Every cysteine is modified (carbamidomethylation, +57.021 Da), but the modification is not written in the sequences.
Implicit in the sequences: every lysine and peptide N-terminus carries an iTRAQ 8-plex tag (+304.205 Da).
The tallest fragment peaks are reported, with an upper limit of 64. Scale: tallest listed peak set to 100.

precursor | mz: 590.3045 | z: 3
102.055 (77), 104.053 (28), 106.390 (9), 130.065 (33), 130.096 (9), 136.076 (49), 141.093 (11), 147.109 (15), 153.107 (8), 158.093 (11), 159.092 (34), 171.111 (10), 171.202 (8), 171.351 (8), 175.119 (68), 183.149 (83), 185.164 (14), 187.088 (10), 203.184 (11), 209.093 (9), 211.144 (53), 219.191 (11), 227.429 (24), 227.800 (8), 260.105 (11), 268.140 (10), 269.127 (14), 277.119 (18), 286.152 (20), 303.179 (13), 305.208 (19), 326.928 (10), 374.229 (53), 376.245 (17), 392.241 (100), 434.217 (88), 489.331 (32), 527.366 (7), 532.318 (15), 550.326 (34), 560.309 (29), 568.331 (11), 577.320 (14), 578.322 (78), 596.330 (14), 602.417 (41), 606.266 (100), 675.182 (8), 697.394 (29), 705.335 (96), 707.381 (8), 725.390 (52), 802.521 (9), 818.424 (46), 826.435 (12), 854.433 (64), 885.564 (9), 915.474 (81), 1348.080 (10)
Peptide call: SWFEPLVGDMQR
Confidence: 0.99
Elemental formula: C73[13C]7H121N20[15N]O22S
Monoisotopic mass: 1767.8921 Da
Precursor error: -0.2 ppm
Intensity explained: 70%
Backbone bonds with an ion: 10 of 11
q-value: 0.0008
Observed mass: 1767.892 Da
Order taken from the database: G8-D9
Annotated peaks: {"102.06": "imm E", "104.05": "imm M", "158.09": "y1-NH3", "159.09": "imm W", "175.12": "y1", "183.15": "PL-CO internal", "211.14": "PL internal", "260.11": "MQ internal", "277.12": "FE internal", "286.15": "y2-NH3", "303.18": "y2", "392.24": "b1", "434.22": "y3", "550.33": "a2", "560.31": "b2-H2O", "578.32": "b2", "606.27": "y5", "697.39": "a3", "705.34": "y6", "707.38": "b3-H2O", "725.39": "b3", "818.42": "y7", "826.44": "a4", "854.43": "b4", "915.47": "y8"}

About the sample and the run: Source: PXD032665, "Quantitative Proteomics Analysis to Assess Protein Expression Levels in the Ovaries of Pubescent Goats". This sample is of Capra hircus origin. Experimental condition: strain: Anhui white goat; material: ovary; itraq mix: prepubertal and pubertal ovaries. The digestion used trypsin. Instrument | Q Exactive HF.